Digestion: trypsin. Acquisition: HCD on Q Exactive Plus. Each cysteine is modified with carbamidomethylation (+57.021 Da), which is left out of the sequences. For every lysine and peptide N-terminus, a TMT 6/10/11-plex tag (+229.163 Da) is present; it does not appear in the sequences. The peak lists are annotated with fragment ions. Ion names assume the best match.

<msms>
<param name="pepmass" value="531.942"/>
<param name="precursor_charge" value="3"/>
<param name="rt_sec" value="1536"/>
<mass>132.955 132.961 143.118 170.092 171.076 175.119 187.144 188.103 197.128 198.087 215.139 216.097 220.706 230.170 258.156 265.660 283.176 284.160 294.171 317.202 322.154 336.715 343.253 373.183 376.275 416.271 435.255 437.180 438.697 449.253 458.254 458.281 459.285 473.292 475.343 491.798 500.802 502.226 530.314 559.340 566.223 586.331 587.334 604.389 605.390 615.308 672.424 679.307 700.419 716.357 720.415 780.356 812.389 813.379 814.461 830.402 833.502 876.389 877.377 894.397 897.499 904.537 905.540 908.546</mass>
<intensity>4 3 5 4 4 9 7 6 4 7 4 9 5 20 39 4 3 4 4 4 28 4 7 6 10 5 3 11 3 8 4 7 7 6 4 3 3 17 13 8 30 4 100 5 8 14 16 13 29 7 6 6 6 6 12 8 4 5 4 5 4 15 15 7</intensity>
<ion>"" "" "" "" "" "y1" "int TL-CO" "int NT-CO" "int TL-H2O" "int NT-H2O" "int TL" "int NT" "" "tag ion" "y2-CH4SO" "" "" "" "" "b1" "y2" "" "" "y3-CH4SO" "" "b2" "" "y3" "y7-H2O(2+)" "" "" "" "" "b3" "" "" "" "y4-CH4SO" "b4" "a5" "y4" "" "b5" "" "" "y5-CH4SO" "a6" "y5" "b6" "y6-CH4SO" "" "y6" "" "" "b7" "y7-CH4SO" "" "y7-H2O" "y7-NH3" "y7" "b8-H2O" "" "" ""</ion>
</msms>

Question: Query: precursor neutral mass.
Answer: It is 1592.804 Da, since (m/z − 1.00728) × 3 gives that value.

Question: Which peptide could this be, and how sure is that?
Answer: SVGGGINTLEDM[+15.9949]R
Estimated confidence: high, 99%

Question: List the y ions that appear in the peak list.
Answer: y1, y2, y3, y4, y5, y6 and y7.

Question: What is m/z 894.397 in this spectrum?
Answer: The identity of the m/z 894.397 peak is y7: the last 7 residues (NTLEDMR), charge 1+.

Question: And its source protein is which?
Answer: Imidazole glycerol phosphate synthase subunit HisF (hisF, A0ABX6NIH8), residues 78 to 90.

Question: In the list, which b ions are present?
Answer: b1, b2, b3, b4, b5, b6 and b7.